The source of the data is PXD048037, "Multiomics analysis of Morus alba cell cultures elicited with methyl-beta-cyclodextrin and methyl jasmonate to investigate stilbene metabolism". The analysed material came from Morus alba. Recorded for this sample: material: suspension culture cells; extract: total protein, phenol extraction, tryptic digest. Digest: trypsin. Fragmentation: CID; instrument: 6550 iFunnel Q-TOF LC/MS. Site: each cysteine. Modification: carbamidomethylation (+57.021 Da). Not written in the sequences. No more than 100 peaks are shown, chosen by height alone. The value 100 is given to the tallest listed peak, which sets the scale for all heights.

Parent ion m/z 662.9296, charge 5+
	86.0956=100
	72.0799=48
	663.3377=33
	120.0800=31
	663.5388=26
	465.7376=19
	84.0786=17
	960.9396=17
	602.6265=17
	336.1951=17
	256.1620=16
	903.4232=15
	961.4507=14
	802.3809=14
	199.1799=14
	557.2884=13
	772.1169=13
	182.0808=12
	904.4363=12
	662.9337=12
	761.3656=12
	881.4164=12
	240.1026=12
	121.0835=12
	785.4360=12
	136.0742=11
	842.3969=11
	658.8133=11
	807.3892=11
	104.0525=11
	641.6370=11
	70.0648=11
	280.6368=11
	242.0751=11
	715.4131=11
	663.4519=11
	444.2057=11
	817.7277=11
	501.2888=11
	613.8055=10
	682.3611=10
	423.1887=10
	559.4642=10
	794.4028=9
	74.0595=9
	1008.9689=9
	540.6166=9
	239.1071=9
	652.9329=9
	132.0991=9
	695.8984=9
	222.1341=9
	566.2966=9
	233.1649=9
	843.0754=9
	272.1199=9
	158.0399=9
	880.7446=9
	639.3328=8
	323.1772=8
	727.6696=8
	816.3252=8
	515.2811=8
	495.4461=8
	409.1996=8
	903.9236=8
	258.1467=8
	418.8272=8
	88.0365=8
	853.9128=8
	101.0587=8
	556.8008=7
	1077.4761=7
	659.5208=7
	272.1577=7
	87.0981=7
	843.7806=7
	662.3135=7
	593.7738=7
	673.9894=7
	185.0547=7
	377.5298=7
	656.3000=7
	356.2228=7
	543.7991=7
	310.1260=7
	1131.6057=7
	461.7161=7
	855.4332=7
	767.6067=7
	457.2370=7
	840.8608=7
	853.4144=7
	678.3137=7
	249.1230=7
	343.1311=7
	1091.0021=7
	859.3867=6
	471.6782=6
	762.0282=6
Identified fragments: y1++ +K = 74.0595 | y11++ = 613.8055 | y16++ = 903.4232 | y17++ +D = 960.9396 | y19++ +FL = 1091.0021 | b4 = 501.2888 | b6++ +AV = 336.1951 | b9++ +DSG = 465.7376 | b10++ +V = 515.2811 | b11+++ +T = 377.5298 | b12++ +F = 639.3328 | y7-NH3 = 807.3892 | y18-NH3++ = 1008.9689 | b8-H2O = 855.4332 | b11-H2O++ = 556.8008 | a2 = 199.1799 | prec-NH3^5 = 659.5208 | P immonium = 70.0648 | V immonium = 72.0799 | K-NH3 immonium = 84.0786 | L/I immonium = 86.0956 | F immonium = 120.0800 | Y immonium = 136.0742 | L/I immonium 13C = 87.0981 | y16++ 13C = 903.9236
Assignment: LIHHAVDSGVTFLDTSDLYGPFTNEILLGK plus a calcium ion in place of two protons (+37.947 Da), site not determined (40%)
Observed mass: 3309.612 Da